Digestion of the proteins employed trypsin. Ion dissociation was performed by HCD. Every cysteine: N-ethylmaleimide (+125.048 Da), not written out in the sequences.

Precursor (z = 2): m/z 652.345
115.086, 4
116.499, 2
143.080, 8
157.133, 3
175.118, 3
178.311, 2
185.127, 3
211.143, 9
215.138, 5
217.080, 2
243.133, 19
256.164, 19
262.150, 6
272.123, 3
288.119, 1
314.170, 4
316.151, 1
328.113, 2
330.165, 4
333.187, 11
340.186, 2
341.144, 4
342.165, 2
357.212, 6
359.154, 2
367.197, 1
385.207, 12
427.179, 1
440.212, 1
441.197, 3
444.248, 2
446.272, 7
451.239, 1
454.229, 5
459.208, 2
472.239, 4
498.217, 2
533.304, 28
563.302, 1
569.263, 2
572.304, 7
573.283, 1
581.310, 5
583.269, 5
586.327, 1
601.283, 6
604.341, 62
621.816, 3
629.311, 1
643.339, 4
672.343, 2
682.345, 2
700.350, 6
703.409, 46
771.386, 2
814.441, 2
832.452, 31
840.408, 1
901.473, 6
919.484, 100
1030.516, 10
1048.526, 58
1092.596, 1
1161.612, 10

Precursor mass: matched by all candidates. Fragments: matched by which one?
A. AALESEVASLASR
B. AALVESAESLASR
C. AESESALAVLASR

Choice A (AALESEVASLASR).

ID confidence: confident
Interpreted peaks:
- y1, 175.118
- y2, 262.150
- y3, 333.187
- y4, 446.272
- y5, 533.304
- y6, 604.341
- y7, 703.409
- y8, 832.452
- y9, 919.484
- y10, 1048.526
- y11, 1161.612
- y11++, 581.310
- b2, 143.080
- b3, 256.164
- b4, 385.207
- b5, 472.239
- b6, 601.283
- b7, 700.350
- b8, 771.386
- y6-H2O, 586.327
- y8-H2O, 814.441
- y9-H2O, 901.473
- y9-H2O++, 451.239
- y10-H2O, 1030.516
- y11-H2O++, 572.304
- b4-H2O, 367.197
- b5-H2O, 454.229
- b6-H2O, 583.269
- b7-H2O, 682.345
- b9-H2O, 840.408
- a2, 115.086
- a4, 357.212
- a5, 444.248
- a6, 573.283
- precursor-H2O++, 643.339
- internal-AL-CO, 157.133
- internal-AL, 185.127
- internal-LE-CO, 215.138
- internal-ES, 217.080
- internal-LE, 243.133
- internal-ALE, 314.170
- internal-SEV, 316.151
- internal-LES, 330.165
- internal-LESE, 459.208